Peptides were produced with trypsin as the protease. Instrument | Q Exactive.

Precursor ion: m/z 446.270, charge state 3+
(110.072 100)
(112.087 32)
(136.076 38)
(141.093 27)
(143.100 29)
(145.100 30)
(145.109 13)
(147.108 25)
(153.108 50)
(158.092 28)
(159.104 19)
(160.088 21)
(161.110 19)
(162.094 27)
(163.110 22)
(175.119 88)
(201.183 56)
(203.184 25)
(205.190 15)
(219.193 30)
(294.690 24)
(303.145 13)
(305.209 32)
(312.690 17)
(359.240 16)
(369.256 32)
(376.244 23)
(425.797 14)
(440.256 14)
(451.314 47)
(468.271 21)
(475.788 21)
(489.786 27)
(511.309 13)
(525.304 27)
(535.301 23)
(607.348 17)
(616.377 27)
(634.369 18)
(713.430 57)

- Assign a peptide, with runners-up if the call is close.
  1. [iTRAQ8plex]-YRPGTVALR (confidence 99%)

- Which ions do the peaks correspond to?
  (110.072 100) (?)
(112.087 32) (Imm-R-NH3)
(136.076 38) (Imm-Y)
(141.093 27) (?)
(143.100 29) (?)
(145.100 30) (?)
(145.109 13) (?)
(147.108 25) (?)
(153.108 50) (?)
(158.092 28) (y_1-NH3)
(159.104 19) (?)
(160.088 21) (?)
(161.110 19) (?)
(162.094 27) (?)
(163.110 22) (?)
(175.119 88) (y_1)
(201.183 56) (?)
(203.184 25) (?)
(205.190 15) (?)
(219.193 30) (?)
(294.690 24) (?)
(303.145 13) (?)
(305.209 32) (?)
(312.690 17) (b_2 2+)
(359.240 16) (y_3)
(369.256 32) (?)
(376.244 23) (?)
(425.797 14) (?)
(440.256 14) (b_5 2+)
(451.314 47) (?)
(468.271 21) (b_1)
(475.788 21) (?)
(489.786 27) (b_6 2+)
(511.309 13) (?)
(525.304 27) (b_7 2+)
(535.301 23) (?)
(607.348 17) (b_2-NH3)
(616.377 27) (y_6)
(634.369 18) (?)
(713.430 57) (y_7)